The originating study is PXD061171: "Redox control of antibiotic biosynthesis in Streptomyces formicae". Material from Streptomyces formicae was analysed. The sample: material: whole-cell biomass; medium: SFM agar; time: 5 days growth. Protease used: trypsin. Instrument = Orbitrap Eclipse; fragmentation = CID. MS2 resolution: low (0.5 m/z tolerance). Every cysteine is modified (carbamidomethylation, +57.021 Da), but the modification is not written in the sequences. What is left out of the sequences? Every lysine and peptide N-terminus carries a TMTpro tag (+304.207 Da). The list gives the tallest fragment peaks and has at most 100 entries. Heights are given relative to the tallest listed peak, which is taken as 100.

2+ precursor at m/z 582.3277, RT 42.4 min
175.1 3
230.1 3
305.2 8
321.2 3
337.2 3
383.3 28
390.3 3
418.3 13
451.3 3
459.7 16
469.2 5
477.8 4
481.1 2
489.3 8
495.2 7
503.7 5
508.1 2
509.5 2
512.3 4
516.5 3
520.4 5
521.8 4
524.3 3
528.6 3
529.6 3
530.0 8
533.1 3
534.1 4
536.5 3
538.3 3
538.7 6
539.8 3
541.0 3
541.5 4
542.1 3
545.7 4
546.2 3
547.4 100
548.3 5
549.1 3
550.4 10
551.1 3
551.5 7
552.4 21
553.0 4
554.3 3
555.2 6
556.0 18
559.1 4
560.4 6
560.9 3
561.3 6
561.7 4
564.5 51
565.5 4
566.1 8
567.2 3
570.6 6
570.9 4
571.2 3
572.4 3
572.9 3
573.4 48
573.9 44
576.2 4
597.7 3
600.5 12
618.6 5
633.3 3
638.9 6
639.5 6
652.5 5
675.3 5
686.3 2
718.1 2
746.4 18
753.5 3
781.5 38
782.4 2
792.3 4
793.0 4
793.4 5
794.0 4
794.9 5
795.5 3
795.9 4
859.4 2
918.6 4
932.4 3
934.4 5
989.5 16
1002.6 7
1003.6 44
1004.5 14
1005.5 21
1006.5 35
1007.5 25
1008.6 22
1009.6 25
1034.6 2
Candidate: LAYEHAR
Match probability: 0.95
PTMs: only the fixed ones
Calculated monoisotopic mass: 1162.6419 Da
Error: -0.9 ppm
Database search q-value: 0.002
Measured neutral mass: 1162.641 Da
Stretches of unproven order: none
Peak identities:
| m/z | ion |
|---|---|
| 175.1 | y(1) |
| 383.3 | y(3) |
| 390.3 | a(1) |
| 418.3 | b(1) |
| 459.7 | b(5)++ |
| 489.3 | b(2) |
| 512.3 | y(4) |
| 573.4 | p-H2O++ |
| 652.5 | b(3) |
| 675.3 | y(5) |
| 746.4 | y(6) |
| 781.5 | b(4) |
| 782.4 | b(4) iso1 |
| 918.6 | b(5) |
| 989.5 | b(6) |